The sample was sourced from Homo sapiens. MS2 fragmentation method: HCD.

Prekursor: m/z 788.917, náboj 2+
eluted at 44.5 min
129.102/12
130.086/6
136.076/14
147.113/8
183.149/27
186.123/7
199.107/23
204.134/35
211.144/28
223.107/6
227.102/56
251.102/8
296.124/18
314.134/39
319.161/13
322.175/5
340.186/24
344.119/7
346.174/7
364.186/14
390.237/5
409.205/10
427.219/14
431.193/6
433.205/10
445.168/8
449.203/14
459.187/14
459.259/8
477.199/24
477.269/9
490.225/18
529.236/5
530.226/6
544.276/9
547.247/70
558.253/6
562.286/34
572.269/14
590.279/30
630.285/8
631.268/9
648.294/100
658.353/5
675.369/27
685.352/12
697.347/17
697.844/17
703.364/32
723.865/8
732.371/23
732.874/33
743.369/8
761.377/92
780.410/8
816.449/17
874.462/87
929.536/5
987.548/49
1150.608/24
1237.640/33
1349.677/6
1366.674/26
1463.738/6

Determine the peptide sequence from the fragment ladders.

The precursor ion at m/z 788.917 carries charge 2+, so its neutral mass is 1575.819 Da.

y ions in order from the C-terminus, measured from water plus a proton (19.018):
y1 147.113: +128.095 = K
y2 204.134: +57.021 = G
y3 319.161: +115.027 = D
y4 433.205: +114.044 = N
y5 490.225: +57.020 = G
y6 547.247: +57.022 = G
y7 648.294: +101.047 = T
y8 761.377: +113.083 = L/I
y9 874.462: +113.085 = L/I
y10 987.548: +113.086 = L/I
y11 1150.608: +163.060 = Y
y12 1237.640: +87.032 = S
y13 1366.674: +129.034 = E
y14 1463.738: +97.064 = P
Interval from the last y ion to the full peptide (MH+): 113.09 = L/I

b ladder as read from the N-terminus, with a proton (1.007) as the base:
b2 211.144: +210.137 = a gap that fits L/I + P (order open)
b3 340.186: +129.042 = E
b4 427.219: +87.033 = S
b5 590.279: +163.060 = Y
b6 703.364: +113.085 = L/I
b7 816.449: +113.085 = L/I
b8 929.536: +113.087 = L/I

We match the spectrum to LPESYLLLTGGNDGK, calculated mass 1575.814 Da. Note that the steps do not separate L from I.

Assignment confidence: very high, 99%
Fragment assignments: 129.102 [y1-18] | 130.086 [y1-17] | 136.076 [imm Y] | 147.113 [y1] | 183.149 [a2] | 186.123 [y2-18] | 199.107 [internal PE-28] | 204.134 [y2] | 211.144 [b2] | 223.107 [internal SY-28] | 227.102 [internal PE] | 251.102 [internal SY] | 296.124 [internal PES-18] | 314.134 [internal PES] | 319.161 [y3] | 322.175 [b3-18] | 340.186 [b3] | 344.119 [internal GGND] | 346.174 [internal SYL-18] | 364.186 [internal SYL] | 390.237 [internal YLL] | 409.205 [b4-18] | 427.219 [b4] | 433.205 [y4] | 477.199 [internal PESY] | 477.269 [internal SYLL] | 490.225 [y5] | 529.236 [y6-18] | 547.247 [y6] | 562.286 [a5] | 572.269 [b5-18] | 590.279 [b5] | 630.285 [y7-18] | 631.268 [y7-17] | 648.294 [y7] | 675.369 [a6] | 685.352 [b6-18] | 703.364 [b6] | 723.865 [y14-17^2] | 732.371 [y14^2] | 732.874 [y14^2 13C] | 743.369 [y8-18] | 761.377 [y8] | 816.449 [b7] | 874.462 [y9] | 929.536 [b8] | 987.548 [y10] | 1150.608 [y11] | 1237.640 [y12] | 1366.674 [y13] | 1463.738 [y14]